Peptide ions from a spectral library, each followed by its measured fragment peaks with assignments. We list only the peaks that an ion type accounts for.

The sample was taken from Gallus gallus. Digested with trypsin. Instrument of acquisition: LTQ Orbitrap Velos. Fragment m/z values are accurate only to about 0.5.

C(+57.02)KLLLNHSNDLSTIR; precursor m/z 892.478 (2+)
402.2 17 (b3)
476.3 12 (y4)
515.2 22 (b4)
589.4 80 (y5)
590.4 17 (y5 isotope)
628.4 20 (b5)
692.1 14 (y12 2+)
748.7 30 (y13 2+ or b13 2+)
818.6 28 (y7)
861.6 16 (b7-H2O)
905.5 58 (y8)
906.5 21 (y8 isotope)
1042.5 73 (y9)
1043.5 35 (y9 isotope)
1139.5 20 (y10-NH3)
1140.6 11 (y10-NH3 isotope)
1156.6 100 (y10)
1157.6 55 (y10 isotope)
1178.6 17 (b10-NH3)
1179.7 15 (b10-NH3 isotope)
1195.6 36 (b10)
1196.7 17 (b10 isotope)
1252.7 15 (y11-NH3)
1269.7 55 (y11)
1270.6 41 (y11 isotope)
1365.8 11 (y12-NH3)
1382.7 28 (y12)
1383.7 25 (y12 isotope)
1495.8 17 (y13)
1496.9 12 (y13 isotope)
Match probability: 99%